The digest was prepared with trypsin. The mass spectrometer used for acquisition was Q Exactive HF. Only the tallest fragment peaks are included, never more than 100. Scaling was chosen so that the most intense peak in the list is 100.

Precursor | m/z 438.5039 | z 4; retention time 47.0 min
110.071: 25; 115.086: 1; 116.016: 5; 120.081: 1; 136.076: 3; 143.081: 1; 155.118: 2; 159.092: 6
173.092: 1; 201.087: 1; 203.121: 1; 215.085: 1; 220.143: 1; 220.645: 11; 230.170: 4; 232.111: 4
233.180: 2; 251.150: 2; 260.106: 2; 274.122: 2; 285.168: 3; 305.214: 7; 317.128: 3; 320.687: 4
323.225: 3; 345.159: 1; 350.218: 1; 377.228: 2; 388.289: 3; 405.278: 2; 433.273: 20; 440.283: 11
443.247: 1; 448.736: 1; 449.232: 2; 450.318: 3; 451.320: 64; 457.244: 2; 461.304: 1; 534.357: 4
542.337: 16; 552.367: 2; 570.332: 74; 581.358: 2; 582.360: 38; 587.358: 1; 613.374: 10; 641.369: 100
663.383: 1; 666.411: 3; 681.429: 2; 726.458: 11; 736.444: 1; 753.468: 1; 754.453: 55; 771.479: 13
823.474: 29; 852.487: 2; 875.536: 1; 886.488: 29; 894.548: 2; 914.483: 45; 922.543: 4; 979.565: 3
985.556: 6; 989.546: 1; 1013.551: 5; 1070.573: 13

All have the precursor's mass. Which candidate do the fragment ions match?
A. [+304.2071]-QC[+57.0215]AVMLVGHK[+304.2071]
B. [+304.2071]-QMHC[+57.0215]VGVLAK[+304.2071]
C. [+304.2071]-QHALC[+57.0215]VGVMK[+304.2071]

C

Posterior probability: 99%
Assignments: 110.071 is imm H, 232.111 is internal C[+57.0215]V-CO, 260.106 is internal C[+57.0215]V, 274.122 is internal LC[+57.0215], 305.214 is intact tag, 317.128 is internal C[+57.0215]VG, 345.159 is internal ALC[+57.0215], 405.278 is a1, 433.273 is b1, 448.736 is b5-H2O(2+), 449.232 is b5-NH3(2+), 451.320 is y1, 542.337 is a2, 570.332 is b2, 582.360 is y2, 613.374 is a3, 641.369 is b3, 681.429 is y3, 726.458 is a4, 736.444 is b4-H2O, 754.453 is b4, 886.488 is a5, 914.483 is b5, 985.556 is a6, 1013.551 is b6, 1070.573 is b7